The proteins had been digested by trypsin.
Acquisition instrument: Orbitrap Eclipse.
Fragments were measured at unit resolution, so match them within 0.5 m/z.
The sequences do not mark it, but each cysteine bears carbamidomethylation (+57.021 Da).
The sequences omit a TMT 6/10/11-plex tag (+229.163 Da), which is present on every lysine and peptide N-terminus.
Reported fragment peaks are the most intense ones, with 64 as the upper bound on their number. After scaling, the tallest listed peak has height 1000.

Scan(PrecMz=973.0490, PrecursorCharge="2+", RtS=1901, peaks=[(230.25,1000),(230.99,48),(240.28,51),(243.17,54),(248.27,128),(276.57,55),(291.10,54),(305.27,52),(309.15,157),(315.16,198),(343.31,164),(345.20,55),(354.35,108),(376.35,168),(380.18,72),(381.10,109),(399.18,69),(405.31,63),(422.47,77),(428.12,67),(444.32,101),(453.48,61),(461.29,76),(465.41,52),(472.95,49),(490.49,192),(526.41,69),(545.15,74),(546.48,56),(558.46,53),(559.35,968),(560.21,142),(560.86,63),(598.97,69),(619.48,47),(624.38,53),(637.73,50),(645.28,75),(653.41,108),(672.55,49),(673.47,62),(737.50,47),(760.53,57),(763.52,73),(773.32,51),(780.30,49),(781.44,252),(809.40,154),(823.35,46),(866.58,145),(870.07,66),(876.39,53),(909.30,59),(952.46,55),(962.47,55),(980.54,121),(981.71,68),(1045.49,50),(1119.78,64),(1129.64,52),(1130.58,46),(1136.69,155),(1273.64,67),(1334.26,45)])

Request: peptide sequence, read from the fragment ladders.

Precursor at m/z 973.0490 and 2+, hence neutral mass 1944.083 Da.

Stepping through the y ions from the C-terminus, beginning from water plus a proton (19.018):
y1 376.35: +357.33 = K(+229.16)
y2 490.49: +114.14 = N
y3 653.41: +162.92 = Y
y4 781.44: +128.03 = Q
y 1136.69: +355.25 = residues not identified by this step
y 1273.64: +136.95 = H
Step from the last y ion to MH+: 671.45 = residues not identified by this step

For the b series, read from the N-terminus and start from a proton (1.007):
b1 343.31: +342.30 = L/I with the terminal +229.16
b2 444.32: +101.01 = T
b3 559.35: +115.03 = D
b4 672.55: +113.20 = L/I
b5 809.40: +136.85 = H
b6 866.58: +57.18 = G
b7 980.54: +113.96 = N

From b 980.54, y 781.44 and the neutral mass: 184.12 = possibly A + L/I, or P + S (order not shown)

Putting the steps together: LTDLHGN[gap 184.12]QYNK. This is not a full sequence. L is written for L/I.

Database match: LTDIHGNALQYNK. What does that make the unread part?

The gap of 184.12 is AL, calculated 184.121.
The whole peptide comes to 1944.083 Da, against 1944.083 measured.

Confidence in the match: 99%
What each peak is:
315.16,a1
343.31,b1
376.35,y1
444.32,b2
490.49,y2
559.35,b3
560.21,b3 isotope
653.41,y3
672.55,b4
763.52,y4-H2O
781.44,y4
809.40,b5
866.58,b6
962.47,b7-H2O
980.54,b7
981.71,b7 isotope
1136.69,y8
1273.64,y9